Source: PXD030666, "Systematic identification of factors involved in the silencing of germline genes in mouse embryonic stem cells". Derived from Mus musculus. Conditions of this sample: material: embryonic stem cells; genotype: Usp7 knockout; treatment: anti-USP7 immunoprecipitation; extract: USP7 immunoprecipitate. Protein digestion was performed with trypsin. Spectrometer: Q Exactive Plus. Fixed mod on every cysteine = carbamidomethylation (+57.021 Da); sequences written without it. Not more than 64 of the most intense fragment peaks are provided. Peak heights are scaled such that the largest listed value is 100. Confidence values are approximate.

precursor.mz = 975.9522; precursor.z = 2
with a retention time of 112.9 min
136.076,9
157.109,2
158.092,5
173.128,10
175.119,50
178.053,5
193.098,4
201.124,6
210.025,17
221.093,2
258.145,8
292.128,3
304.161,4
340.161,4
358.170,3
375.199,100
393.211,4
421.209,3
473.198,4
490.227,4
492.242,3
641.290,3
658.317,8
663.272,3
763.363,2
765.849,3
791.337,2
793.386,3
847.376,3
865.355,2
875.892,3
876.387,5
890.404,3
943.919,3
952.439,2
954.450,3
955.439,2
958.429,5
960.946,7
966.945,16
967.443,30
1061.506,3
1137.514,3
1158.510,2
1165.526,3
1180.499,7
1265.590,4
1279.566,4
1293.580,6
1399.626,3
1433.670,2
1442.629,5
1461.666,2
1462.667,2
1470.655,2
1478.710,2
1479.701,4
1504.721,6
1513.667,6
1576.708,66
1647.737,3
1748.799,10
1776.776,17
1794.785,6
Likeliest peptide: no reliable match
Observed mass: 1949.890 Da